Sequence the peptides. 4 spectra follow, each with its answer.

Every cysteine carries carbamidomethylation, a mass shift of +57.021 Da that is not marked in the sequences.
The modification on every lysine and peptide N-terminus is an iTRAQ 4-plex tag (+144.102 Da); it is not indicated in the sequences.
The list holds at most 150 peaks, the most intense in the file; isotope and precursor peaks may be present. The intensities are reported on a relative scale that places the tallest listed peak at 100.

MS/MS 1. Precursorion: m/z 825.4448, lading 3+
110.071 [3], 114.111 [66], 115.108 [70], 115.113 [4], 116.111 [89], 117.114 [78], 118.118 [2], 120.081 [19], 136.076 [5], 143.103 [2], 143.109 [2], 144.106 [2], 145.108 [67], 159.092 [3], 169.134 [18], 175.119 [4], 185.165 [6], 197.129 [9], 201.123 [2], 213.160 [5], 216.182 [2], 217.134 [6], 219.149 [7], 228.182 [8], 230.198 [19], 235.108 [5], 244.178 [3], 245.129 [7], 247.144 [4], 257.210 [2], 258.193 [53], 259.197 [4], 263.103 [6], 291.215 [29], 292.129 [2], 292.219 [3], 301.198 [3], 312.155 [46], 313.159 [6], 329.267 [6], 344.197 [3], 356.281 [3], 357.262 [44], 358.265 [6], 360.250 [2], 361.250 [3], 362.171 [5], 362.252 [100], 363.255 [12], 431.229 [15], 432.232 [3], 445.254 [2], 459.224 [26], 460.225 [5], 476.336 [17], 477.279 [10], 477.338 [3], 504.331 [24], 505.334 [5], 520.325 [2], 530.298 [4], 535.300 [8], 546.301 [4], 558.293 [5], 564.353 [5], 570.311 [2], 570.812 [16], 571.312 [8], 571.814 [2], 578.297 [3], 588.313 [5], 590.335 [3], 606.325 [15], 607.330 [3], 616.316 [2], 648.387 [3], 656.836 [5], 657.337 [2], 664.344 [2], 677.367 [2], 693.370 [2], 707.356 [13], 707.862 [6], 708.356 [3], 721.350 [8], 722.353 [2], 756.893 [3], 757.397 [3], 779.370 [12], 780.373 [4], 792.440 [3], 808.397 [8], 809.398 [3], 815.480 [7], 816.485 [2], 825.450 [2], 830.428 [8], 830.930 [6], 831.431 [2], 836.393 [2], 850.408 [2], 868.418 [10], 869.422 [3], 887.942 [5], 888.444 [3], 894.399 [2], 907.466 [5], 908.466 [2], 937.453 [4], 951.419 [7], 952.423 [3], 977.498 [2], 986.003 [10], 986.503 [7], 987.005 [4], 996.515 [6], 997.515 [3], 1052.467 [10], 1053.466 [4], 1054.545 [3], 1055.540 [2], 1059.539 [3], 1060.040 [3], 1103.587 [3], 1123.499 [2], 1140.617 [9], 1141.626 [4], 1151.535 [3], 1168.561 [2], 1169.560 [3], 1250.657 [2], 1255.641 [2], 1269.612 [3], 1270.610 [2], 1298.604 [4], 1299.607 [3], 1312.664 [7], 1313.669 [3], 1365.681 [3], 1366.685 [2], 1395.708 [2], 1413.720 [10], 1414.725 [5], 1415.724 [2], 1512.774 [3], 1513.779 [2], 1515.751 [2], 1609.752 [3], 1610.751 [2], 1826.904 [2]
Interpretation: IVFPVDFVTGDKFDEN[+0.9840]AK (confidence 99%)
Modified residues: deamidation on N16 | Intensity explained: 83% | Neutral mass: 2473.313 Da | Order taken from the database: P4-V5
Assignments: 291.215 y1, 362.252 y2, 477.279 y3, 606.325 y4, 721.350 y5, 868.418 y6, 1140.617 y7, 570.812 y7++, 1255.641 y8, 1312.664 y9, 656.836 y9++, 1413.720 y10, 707.356 y10++, 1512.774 y11, 756.893 y11++, 830.428 y12++, 887.942 y13++, 986.003 y15++, 1059.539 y16++, 258.193 b1, 357.262 b2, 504.331 b3, 815.480 b6, 588.313 y4-H2O, 850.408 y6-H2O, 1395.708 y10-H2O, 230.198 a1, 329.267 a2, 476.336 a3, 825.450 precursor+++, 169.134 int(PV-CO), 197.129 int(PV), 201.123 int(VT), 217.134 int(FP-CO), 219.149 int(VF-CO), 235.108 int(DF-CO), 245.129 int(FP), 247.144 int(VF), 263.103 int(DF), 312.155 int(PVD), 344.197 int(VFP), 362.171 int(VDF), 445.254 int(GDK), 459.224 int(FPVD), 535.300 int(DKF), 546.301 int(TGDK), 558.293 int(PVDFV), 664.344 int(KFDE), 120.081 F immonium, 145.108 tag ion, 114.111 tag reporter, 115.108 tag reporter, 115.113 tag reporter, 116.111 tag reporter, 117.114 tag reporter, 118.118 tag reporter isotope, 259.197 b1 isotope, 292.219 y1 isotope, 313.159 int(PVD) isotope, 358.265 b2 isotope, 363.255 y2 isotope, 460.225 int(FPVD) isotope, 477.338 a3 isotope, 505.334 b3 isotope, 571.312 y7++ isotope, 571.814 y7++ 2nd isotope, 607.330 y4 isotope, 657.337 y9++ isotope, 707.862 y10++ isotope, 722.353 y5 isotope, 757.397 y11++ isotope, 816.485 b6 isotope, 830.930 y12++ isotope, 831.431 y12++ 2nd isotope, 869.422 y6 isotope, 888.444 y13++ isotope, 986.503 y15++ isotope, 987.005 y15++ 2nd isotope, 1060.040 y16++ isotope, 1141.626 y7 isotope, 1313.669 y9 isotope, 1414.725 y10 isotope, 1415.724 y10 2nd isotope, 1513.779 y11 isotope

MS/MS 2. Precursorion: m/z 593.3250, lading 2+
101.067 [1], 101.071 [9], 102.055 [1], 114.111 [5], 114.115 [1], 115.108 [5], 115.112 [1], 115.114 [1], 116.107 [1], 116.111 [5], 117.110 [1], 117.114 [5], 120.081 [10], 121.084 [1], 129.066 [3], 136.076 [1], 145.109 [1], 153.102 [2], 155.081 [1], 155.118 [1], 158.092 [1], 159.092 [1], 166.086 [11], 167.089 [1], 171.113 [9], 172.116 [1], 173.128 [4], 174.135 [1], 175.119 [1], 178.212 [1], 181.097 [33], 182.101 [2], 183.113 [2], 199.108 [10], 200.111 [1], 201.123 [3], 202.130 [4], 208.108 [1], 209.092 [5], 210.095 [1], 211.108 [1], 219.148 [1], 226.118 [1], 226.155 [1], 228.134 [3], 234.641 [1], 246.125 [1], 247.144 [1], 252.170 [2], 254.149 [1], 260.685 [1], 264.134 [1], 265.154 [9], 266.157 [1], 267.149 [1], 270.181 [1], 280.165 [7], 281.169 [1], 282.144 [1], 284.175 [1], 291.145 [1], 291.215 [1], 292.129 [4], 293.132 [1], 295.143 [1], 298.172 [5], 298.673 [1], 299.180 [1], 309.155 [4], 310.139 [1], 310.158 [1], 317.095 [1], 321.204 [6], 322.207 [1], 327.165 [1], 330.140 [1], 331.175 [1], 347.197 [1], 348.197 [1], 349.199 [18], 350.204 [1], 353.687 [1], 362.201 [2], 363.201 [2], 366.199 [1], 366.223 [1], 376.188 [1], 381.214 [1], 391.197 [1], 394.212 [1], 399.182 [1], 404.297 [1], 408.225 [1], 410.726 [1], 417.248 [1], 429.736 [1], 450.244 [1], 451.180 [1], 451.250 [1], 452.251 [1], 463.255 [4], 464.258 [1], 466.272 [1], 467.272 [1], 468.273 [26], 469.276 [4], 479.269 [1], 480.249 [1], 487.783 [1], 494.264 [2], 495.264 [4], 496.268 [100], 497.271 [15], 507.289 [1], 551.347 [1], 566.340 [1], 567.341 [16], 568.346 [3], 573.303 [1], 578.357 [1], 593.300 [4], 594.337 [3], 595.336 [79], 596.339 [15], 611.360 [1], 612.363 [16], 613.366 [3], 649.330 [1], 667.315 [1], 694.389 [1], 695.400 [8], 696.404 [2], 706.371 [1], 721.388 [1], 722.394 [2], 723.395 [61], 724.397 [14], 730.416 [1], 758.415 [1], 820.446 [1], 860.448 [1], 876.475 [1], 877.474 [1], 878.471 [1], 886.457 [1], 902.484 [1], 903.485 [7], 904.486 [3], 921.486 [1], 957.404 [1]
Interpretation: GFFVQPTVF (confidence 99%)
Modified residues: only the fixed ones | Intensity explained: 82% | Neutral mass: 1184.635 Da | Order taken from the database: none
Assignments: 166.086 y1, 265.154 y2, 366.199 y3, 463.255 y4, 202.130 b1, 349.199 b2, 496.268 b3, 595.336 b4, 723.395 b5, 820.446 b6, 921.486 b7, 247.144 y2-H2O, 573.303 y5-H2O, 706.371 b5-NH3, 903.485 b7-H2O, 174.135 a1, 321.204 a2, 468.273 a3, 567.341 a4, 695.400 a5, 171.113 int(PT-CO), 173.128 int(TV-CO), 181.097 int(PT-H2O), 183.113 int(TV-H2O), 199.108 int(PT), 201.123 int(TV), 226.118 int(QP), 228.134 int(VQ), 267.149 int(FF-CO), 295.143 int(FF), 309.155 int(QPT-H2O), 327.165 int(QPT), 394.212 int(FFV), 101.071 Q immonium, 120.081 F immonium, 145.109 tag ion, 114.111 tag reporter, 114.115 tag reporter, 115.108 tag reporter, 115.112 tag reporter, 115.114 tag reporter, 116.107 tag reporter, 116.111 tag reporter, 117.110 tag reporter, 117.114 tag reporter, 121.084 F immonium isotope, 167.089 y1 isotope, 172.116 int(PT-CO) isotope, 182.101 int(PT-H2O) isotope, 200.111 int(PT) isotope, 266.157 y2 isotope, 310.158 int(QPT-H2O) isotope, 322.207 a2 isotope, 350.204 b2 isotope, 464.258 y4 isotope, 469.276 a3 isotope, 497.271 b3 isotope, 568.346 a4 isotope, 596.339 b4 isotope, 696.404 a5 isotope, 724.397 b5 isotope, 904.486 b7-H2O isotope

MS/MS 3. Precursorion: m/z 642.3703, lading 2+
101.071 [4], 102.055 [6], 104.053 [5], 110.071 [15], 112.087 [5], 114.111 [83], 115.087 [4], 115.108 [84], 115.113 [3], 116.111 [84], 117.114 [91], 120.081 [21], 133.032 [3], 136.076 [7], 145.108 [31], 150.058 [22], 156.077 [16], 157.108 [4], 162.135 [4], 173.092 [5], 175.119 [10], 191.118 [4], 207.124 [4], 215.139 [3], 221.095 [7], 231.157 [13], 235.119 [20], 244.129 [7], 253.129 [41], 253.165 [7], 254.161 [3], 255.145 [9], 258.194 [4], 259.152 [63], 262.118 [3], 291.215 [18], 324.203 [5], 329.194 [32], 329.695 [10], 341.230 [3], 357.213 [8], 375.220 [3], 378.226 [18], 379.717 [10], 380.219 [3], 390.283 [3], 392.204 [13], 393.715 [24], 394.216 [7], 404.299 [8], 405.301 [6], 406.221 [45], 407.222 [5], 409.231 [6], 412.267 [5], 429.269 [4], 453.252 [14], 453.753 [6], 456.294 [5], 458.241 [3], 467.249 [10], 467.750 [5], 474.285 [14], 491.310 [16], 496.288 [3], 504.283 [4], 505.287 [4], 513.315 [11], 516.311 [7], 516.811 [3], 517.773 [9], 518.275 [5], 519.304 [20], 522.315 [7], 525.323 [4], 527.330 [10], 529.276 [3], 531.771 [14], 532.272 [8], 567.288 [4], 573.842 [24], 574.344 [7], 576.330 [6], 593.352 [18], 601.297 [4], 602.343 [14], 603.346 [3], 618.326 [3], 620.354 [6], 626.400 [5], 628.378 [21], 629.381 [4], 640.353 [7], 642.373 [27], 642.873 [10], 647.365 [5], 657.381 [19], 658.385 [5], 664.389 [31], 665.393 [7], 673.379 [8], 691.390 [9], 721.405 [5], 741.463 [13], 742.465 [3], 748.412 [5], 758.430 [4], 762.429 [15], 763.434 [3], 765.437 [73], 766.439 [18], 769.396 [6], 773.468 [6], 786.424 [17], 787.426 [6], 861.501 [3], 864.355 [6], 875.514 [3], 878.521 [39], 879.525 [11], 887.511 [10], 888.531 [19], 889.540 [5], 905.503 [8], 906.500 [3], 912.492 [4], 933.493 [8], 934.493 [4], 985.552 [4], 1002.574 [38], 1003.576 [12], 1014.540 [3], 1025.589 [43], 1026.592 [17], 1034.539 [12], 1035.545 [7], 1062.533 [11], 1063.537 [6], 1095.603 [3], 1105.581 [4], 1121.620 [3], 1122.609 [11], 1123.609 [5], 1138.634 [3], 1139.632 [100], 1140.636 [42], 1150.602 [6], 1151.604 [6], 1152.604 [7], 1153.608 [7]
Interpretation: NFLTAAIRPH (confidence 99%)
Modified residues: only the fixed ones | Intensity explained: 56% | Neutral mass: 1282.726 Da | Order taken from the database: none
Assignments: 156.077 y1, 253.129 y2, 409.231 y3, 522.315 y4, 593.352 y5, 664.389 y6, 765.437 y7, 878.521 y8, 1025.589 y9, 259.152 b1, 406.221 b2, 519.304 b3, 620.354 b4, 691.390 b5, 762.429 b6, 875.514 b7, 516.311 b8++, 235.119 y2-H2O, 392.204 y3-NH3, 576.330 y5-NH3, 647.365 y6-NH3, 748.412 y7-NH3, 861.501 y8-NH3, 602.343 b4-H2O, 673.379 b5-H2O, 231.157 a1, 378.226 a2, 491.310 a3, 642.373 precursor++, 173.092 int(TA), 215.139 int(LT), 244.129 int(TAA), 254.161 int(RP), 341.230 int(AIR), 357.213 int(LTAA), 412.267 int(AAIR), 110.071 H immonium, 112.087 R-NH3 immonium, 120.081 F immonium, 145.108 tag ion, 114.111 tag reporter, 115.108 tag reporter, 115.113 tag reporter, 116.111 tag reporter, 117.114 tag reporter, 407.222 b2 isotope, 516.811 b8++ isotope, 603.346 b4-H2O isotope, 642.873 precursor++ isotope, 665.393 y6 isotope, 763.434 b6 isotope, 766.439 y7 isotope, 879.525 y8 isotope, 1026.592 y9 isotope

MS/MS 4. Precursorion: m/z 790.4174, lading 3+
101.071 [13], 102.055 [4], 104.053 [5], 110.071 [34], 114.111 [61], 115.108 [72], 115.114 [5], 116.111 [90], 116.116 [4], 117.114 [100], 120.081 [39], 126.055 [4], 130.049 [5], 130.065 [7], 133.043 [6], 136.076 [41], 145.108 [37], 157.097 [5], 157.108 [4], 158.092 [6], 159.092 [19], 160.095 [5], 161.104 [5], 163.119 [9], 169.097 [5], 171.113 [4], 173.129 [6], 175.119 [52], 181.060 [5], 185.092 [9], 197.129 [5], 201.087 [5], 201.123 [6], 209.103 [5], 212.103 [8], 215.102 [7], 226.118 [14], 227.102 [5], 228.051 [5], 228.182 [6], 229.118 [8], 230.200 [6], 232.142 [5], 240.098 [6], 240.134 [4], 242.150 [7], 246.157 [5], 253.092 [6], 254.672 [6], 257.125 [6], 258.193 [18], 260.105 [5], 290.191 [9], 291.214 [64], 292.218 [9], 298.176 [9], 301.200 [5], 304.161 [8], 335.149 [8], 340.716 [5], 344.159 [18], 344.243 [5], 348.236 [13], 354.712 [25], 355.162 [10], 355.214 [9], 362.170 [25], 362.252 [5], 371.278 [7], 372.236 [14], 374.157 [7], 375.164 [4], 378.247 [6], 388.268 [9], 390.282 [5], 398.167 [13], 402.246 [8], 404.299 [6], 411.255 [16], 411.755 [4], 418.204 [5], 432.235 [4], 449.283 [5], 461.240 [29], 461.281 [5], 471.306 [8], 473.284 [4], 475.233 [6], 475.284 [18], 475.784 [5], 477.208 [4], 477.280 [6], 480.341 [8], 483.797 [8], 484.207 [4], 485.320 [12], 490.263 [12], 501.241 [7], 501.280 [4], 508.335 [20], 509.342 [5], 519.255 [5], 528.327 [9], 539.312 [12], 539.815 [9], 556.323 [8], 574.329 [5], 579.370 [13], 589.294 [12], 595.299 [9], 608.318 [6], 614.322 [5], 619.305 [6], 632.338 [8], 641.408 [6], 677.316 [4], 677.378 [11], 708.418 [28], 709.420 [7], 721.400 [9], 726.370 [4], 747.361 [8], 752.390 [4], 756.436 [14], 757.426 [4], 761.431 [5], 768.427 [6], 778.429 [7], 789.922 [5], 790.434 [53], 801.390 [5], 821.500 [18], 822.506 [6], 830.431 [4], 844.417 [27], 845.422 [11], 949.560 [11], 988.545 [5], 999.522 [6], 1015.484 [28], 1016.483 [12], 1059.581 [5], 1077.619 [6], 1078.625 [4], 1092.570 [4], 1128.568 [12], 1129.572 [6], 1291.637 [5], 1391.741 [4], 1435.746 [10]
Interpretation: ILHAELQQYLGNPQESLDR via the M+1 peak (confidence 99%)
Modified residues: only the fixed ones | Intensity explained: 56% | Neutral mass: 2368.230 Da (M+1 peak) | Order taken from the database: G11-N12, S16-D18
Assignments: 175.119 y1, 490.263 y4, 619.305 y5, 747.361 y6, 844.417 y7, 1015.484 y9, 1128.568 y10, 1291.637 y11, 258.193 b1, 371.278 b2, 508.335 b3, 254.672 b3++, 579.370 b4, 290.191 b4++, 708.418 b5, 354.712 b5++, 821.500 b6, 411.255 b6++, 949.560 b7, 475.284 b7++, 1077.619 b8, 539.312 b8++, 157.108 y1-H2O, 158.092 y1-NH3, 402.246 b6-H2O++, 230.200 a1, 480.341 a3, 171.113 int(LG), 173.129 int(SL-CO), 201.087 int(AE), 201.123 int(SL), 209.103 int(HA), 212.103 int(NP), 226.118 int(PQ), 229.118 int(LD), 242.150 int(LQ), 257.125 int(QQ), 355.162 int(PQE), 101.071 Q immonium, 102.055 E immonium, 110.071 H immonium, 136.076 Y immonium, 145.108 tag ion, 114.111 tag reporter, 115.108 tag reporter, 115.114 tag reporter, 116.111 tag reporter, 116.116 tag reporter, 117.114 tag reporter, 355.214 b5++ isotope, 411.755 b6++ isotope, 475.784 b7++ isotope, 509.342 b3 isotope, 539.815 b8++ isotope, 709.420 b5 isotope, 822.506 b6 isotope, 845.422 y7 isotope, 1016.483 y9 isotope, 1078.625 b8 isotope, 1129.572 y10 isotope

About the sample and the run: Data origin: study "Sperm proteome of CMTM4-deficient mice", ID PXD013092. This one is from Mus musculus. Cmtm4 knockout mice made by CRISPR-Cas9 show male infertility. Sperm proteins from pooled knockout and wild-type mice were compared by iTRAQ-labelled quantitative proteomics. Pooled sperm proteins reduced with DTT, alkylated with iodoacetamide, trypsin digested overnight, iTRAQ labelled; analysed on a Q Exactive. Experimental condition: material: sperm; itraq mix: Cmtm4 knockout and wild type. Digestion protease: trypsin. The instrument used was Q Exactive.